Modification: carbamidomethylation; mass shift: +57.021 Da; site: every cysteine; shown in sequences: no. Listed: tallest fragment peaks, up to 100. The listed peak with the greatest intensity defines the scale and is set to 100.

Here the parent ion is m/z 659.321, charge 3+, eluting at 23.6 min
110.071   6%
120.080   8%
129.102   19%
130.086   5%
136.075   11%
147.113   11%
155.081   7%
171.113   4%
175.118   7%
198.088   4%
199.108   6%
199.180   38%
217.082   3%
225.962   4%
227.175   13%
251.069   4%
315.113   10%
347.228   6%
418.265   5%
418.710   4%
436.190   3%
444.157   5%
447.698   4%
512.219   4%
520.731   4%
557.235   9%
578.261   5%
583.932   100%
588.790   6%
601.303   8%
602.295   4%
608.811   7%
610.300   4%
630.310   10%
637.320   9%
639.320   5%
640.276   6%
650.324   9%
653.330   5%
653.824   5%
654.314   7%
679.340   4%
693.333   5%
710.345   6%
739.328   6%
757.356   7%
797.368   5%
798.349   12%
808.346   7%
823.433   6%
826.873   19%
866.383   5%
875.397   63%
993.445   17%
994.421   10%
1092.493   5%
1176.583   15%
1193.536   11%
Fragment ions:
| m/z | ion |
|---|---|
| 147.113 | y1 +K |
| 436.190 | y3 +CE |
| 693.333 | y5 +KE |
| 808.346 | y6 +D |
| 993.445 | y8 +GQ |
| 1092.493 | y9 +V |
| 1193.536 | y10 +T |
| 653.824 | y11^2 +L |
| 798.349 | y13^2 +CE |
| 826.873 | y14^2 +G |
| 875.397 | y15^2 +P |
| 583.932 | y15^3 |
| 227.175 | b2 +IL |
| 129.102 | y1-H2O |
| 130.086 | y1-NH3 |
| 866.383 | y15-H2O^2 |
| 199.180 | a2 |
| 315.113 | int(PGC) |
| 444.157 | int(PGCE) |
First choice: ILPGCELTVGQDKECEK, probability 0.99
Mods: only the fixed ones | Chemical formula: C82H138N22O30S2 | Calculated mass: 1974.9391 Da | Matched intensity: 59% | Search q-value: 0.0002 | Species: Scophthalmus maximus | Measured neutral mass: 1974.941 Da | Order taken from the database: C5-E6, G10-Q11, K13-E14, C15-E16

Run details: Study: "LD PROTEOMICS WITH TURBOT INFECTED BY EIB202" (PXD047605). Derived from Scophthalmus maximus. Proteins were proteolysed with trypsin. Spectra from Q Exactive HF, fragmentation method HCD.